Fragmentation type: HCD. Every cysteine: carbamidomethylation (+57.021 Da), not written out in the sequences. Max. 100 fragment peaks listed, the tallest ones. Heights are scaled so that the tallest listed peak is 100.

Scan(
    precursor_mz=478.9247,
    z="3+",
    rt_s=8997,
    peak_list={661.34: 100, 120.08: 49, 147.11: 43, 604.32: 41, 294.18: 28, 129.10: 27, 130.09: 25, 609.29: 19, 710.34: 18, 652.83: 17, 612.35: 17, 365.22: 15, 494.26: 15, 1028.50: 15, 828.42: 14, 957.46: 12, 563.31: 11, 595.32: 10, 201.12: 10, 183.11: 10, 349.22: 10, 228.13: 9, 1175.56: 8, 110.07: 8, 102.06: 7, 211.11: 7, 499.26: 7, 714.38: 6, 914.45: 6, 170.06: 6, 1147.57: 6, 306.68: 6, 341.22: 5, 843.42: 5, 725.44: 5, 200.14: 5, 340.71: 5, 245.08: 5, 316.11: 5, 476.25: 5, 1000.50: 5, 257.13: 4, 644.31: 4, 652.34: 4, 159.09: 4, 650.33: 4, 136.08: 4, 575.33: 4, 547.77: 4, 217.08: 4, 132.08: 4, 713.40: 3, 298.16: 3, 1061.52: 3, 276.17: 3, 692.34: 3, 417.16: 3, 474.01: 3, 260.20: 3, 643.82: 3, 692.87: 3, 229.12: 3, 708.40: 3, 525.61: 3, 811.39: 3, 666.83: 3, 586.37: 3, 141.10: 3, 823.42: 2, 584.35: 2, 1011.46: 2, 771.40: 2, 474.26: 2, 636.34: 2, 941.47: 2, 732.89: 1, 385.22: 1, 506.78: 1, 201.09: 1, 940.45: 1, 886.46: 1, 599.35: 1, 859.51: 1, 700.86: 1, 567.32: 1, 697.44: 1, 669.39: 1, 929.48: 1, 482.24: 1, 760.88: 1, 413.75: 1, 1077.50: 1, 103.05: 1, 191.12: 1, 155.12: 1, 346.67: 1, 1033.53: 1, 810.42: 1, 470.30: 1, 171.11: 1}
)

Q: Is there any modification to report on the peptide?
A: Negative.

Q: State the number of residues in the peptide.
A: The peptide is 12 residues long.

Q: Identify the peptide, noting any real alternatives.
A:
1. INLRDITDEAFK - 99%

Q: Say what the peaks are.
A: 102.06 imm(E) | 120.08 imm(F) | 129.10 y1-H2O | 130.09 y1-NH3 | 147.11 y1 | 183.11 y3++ | 200.14 a2 | 201.09 internal EA | 201.12 internal DI-CO | 211.11 b2-NH3 | 217.08 internal TD | 228.13 b2 | 229.12 internal DI | 245.08 internal DE | 276.17 y2-H2O | 294.18 y2 | 298.16 b5-NH3++ | 306.68 b5++ | 316.11 internal DEA | 341.22 b3 | 346.67 y6-H2O++ | 365.22 y3 | 385.22 internal LRD | 413.75 b7++ | 417.16 internal TDEA | 476.25 y4-H2O | 494.26 y4 | 547.77 y9++ | 584.35 a5 | 595.32 b5-NH3 | 604.32 y10++ | 609.29 y5 | 612.35 b5 | 652.34 y11-H2O++ | 652.83 y11-NH3++ | 661.34 y11++ | 708.40 b6-NH3 | 710.34 y6 | 823.42 y7